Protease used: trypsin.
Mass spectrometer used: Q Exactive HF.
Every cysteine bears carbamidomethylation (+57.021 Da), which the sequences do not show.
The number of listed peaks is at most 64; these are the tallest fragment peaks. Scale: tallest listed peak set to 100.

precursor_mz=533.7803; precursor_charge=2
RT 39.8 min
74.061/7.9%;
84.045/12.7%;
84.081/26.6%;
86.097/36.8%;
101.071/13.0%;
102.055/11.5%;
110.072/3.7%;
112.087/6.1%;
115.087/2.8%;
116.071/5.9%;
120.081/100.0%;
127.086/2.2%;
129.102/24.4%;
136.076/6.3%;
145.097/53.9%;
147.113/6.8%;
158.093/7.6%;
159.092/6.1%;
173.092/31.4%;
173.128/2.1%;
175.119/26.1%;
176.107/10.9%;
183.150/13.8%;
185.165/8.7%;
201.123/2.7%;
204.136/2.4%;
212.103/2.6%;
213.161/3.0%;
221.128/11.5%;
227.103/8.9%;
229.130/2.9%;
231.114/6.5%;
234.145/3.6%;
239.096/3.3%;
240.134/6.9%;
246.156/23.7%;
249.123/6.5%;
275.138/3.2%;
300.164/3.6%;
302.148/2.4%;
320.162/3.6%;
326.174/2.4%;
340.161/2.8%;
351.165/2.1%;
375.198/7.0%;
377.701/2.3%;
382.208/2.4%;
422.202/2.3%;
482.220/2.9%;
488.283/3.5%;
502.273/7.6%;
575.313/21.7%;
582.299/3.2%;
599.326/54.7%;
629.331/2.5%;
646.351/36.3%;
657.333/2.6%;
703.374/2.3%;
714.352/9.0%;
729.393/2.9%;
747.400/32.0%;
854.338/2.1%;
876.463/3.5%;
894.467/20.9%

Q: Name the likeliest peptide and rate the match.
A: TAFTASIEAR, 99%

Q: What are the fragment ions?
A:
- 74.06: a1
- 84.05: imm(E-H2O)
- 86.10: imm(L/I)
- 102.06: imm(E)
- 112.09: imm(R-NH3)
- 120.08: imm(F)
- 145.10: a2
- 158.09: y1-NH3
- 173.09: b2
- 173.13: internal-SI-CO
- 175.12: y1
- 201.12: internal-SI
- 221.13: internal-FT-CO
- 229.13: y2-NH3
- 231.11: internal-FT-H2O
- 246.16: y2
- 249.12: internal-FT
- 302.15: b3-H2O
- 320.16: b3
- 375.20: y3
- 488.28: y4
- 575.31: y5
- 629.33: y6-NH3
- 646.35: y6
- 729.39: y7-H2O
- 747.40: y7
- 876.46: y8-H2O
- 894.47: y8

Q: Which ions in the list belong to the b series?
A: b2 and b3.

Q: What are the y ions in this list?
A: y1, y2, y3, y4, y5, y6, y7 and y8.

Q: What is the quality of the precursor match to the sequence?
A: Against the calculated m/z of 533.7800, the error is +0.5 ppm.